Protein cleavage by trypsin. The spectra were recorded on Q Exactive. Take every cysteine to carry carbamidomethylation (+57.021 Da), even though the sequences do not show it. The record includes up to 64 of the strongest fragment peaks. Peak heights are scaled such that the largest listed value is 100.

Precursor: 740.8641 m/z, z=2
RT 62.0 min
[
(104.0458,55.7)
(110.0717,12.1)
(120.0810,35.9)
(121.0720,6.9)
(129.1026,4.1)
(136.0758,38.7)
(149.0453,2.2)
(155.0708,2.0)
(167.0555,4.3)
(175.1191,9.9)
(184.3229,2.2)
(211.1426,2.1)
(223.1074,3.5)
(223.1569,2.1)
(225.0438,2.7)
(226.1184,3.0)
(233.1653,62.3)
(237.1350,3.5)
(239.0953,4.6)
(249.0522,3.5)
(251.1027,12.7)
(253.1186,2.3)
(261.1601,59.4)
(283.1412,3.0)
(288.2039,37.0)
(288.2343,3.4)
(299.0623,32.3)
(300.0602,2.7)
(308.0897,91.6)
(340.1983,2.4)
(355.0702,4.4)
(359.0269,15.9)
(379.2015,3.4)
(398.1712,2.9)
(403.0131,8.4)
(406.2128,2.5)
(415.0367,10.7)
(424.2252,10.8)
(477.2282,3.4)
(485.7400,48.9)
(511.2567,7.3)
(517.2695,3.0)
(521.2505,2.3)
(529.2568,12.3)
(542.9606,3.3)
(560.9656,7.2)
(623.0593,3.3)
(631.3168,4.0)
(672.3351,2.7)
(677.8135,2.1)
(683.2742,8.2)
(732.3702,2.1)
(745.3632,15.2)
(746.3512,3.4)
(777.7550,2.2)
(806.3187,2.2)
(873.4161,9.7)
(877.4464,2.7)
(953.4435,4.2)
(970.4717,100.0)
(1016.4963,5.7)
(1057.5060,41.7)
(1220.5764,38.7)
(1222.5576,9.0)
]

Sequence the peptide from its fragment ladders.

At charge 2+, a precursor m/z of 740.8641 gives a neutral mass of 1479.714 Da.

Starting from water plus a proton (19.018), the y series reads from the C-terminus:
y1 175.1191: +156.1013 = R
y2 288.2039: +113.0848 = L/I
y4 517.2695: +229.0656 = a gap that may be D + N (this step gives no order)
y5 631.3168: +114.0473 = N
y6 745.3632: +114.0464 = N
y7 873.4161: +128.0529 = Q
y8 970.4717: +97.0556 = P
y9 1057.5060: +87.0343 = S
y10 1220.5764: +163.0704 = Y
What remains between the final y ion and the whole peptide (MH+)? 260.14 = a gap that may be F + L/I (this step gives no order)

b series (read from the N-terminus; start 1.007, a proton):
b2 261.1601: +260.1528 = a gap that may be F + L/I (this step gives no order)
b3 424.2252: +163.0651 = Y
b4 511.2567: +87.0315 = S

These singly charged ions give only part of the sequence: [gap 260.1528]YSPQNN[gap 229.0656]LR. L stands for leucine or isoleucine, which have the same mass.

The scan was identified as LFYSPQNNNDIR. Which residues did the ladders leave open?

260.1528 Da is LF, whose residues add up to 260.152.
229.0656 Da is ND, whose residues add up to 229.070.
Calculated mass 1479.711 Da; observed 1479.714 Da.

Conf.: almost certain
Fragment annotation:
| m/z | ion |
|---|---|
| 120.0810 | F immonium |
| 136.0758 | Y immonium |
| 175.1191 | y1 |
| 223.1074 | internal YS-CO |
| 226.1184 | internal PQ |
| 233.1653 | a2 |
| 251.1027 | internal YS |
| 261.1601 | b2 |
| 288.2039 | y2 |
| 398.1712 | internal FYS |
| 406.2128 | b3-H2O |
| 424.2252 | b3 |
| 477.2282 | y8-NH3^2 |
| 485.7400 | y8^2 |
| 511.2567 | b4 |
| 517.2695 | y4 |
| 529.2568 | y9^2 |
| 631.3168 | y5 |
| 683.2742 | internal PQNNND |
| 745.3632 | y6 |
| 873.4161 | y7 |
| 953.4435 | y8-NH3 |
| 970.4717 | y8 |
| 1057.5060 | y9 |
| 1220.5764 | y10 |